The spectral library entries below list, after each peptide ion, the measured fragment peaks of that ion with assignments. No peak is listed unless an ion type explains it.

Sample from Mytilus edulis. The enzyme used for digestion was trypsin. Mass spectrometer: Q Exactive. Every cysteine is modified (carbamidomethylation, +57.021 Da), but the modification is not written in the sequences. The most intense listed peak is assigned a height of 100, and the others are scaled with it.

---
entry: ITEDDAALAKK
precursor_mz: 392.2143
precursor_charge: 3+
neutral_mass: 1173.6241
x: [84.044,84.081,86.096,88.039,102.055,129.102,130.086,147.112,157.133,185.127,187.143,200.138,203.102,213.086,215.138,231.096,258.107,275.206,302.097,346.243,373.133,459.327,530.364,601.400,716.427,831.452]
RelativeIntensity: [10,21,100,5,7,45,9,15,9,4,13,16,32,4,4,12,5,15,6,17,8,16,15,11,8,24]
ann: ["immonium E-H2O","immonium K-NH3","immonium L/I","immonium D","immonium E","y1-H2O","y1-NH3","y1","AL-CO internal","AL internal","a2","AK internal","TE-CO internal","TE-H2O internal","b2","TE internal","DAA internal","y2","DDA internal","y3","DDAA internal","y4","y5","y6","y7","y8"]
Match probability: 0.99

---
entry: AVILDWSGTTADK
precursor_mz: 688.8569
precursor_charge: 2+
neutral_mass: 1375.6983
x: [129.102,130.086,143.118,147.112,159.091,171.112,199.180,201.123,227.176,229.117,244.129,262.139,284.197,342.202,434.223,592.292,679.324,865.401,980.429,1093.515,1206.600]
RelativeIntensity: [56,21,100,30,22,77,29,33,17,13,23,16,50,16,21,31,45,52,90,60,28]
ann: ["y1-H2O","y1-NH3","a2","y1","immonium W","b2","IL-CO internal","LD-CO internal","IL internal","LD internal","y2-H2O","y2","b3","ILD internal","y4","y6","y7","y8","y9","y10","y11"]
Match probability: 0.99

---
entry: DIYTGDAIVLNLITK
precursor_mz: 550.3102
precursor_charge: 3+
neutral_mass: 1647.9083
x: [136.075,185.164,200.138,201.122,213.159,228.134,229.118,248.160,274.104,300.155,327.201,341.216,345.138,361.243,437.162,440.282,474.328,588.369,701.455,736.306,800.524,913.604]
RelativeIntensity: [39,6,9,100,6,40,8,18,7,5,9,36,8,21,10,9,10,29,49,8,49,7]
ann: ["immonium Y","IV-CO internal","LN-CO internal","a2","IV internal","LN internal","b2","y2","TGD internal","DAI internal","VLN internal","LNL internal","TGDA internal","y3","YTGD internal","IVLN internal","y4","y5","y6","b7","y7","y8"]
Match probability: 0.99